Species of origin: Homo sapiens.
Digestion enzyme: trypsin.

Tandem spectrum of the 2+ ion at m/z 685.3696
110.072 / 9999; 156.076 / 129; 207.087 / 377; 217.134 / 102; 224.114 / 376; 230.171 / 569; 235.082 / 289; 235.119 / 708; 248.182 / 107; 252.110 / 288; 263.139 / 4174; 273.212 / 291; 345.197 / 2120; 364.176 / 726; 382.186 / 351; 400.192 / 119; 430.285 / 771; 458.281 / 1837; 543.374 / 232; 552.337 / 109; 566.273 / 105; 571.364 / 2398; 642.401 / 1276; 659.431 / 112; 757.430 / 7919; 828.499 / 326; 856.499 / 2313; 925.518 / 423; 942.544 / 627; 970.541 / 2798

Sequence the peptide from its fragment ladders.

In neutral form, the 2+ precursor at m/z 685.3696 has a mass of 1368.725 Da.

From the N-terminus, the b series, with one proton (1.007) as its origin:
b1 345.197: +344.190 = D with the terminal +229.16
b2 458.281: +113.084 = L/I
b3 571.364: +113.083 = L/I
b4 642.401: +71.037 = A
b5 757.430: +115.029 = D
b6 856.499: +99.069 = V
b7 970.541: +114.042 = N
Final b -> MH+ less water: 381.18 = residues not identified by this step

The steps fix [TMT6plex]-DLLADVN{381.18}, where a mass stands for residues that they leave open. L stands for leucine or isoleucine, which have the same mass.

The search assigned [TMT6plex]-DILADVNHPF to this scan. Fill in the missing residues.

381.18 Da is HPF, whose residues add up to 381.180.
Whole peptide: calculated 1368.724 Da, measured 1368.725.

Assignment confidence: 99%
Matched peaks: imm H = 110.072, b5 = 757.430, y2 = 263.139, b7 = 970.541, b3 = 571.364, b6 = 856.499, b1 = 345.197, b2 = 458.281, b4 = 642.401, a2 = 430.285, int HP = 235.119, a7 = 942.544, whole tag = 230.171, int NH-CO = 224.114, y3-H2O = 382.186, a6 = 828.499, int NH = 252.110, a3 = 543.374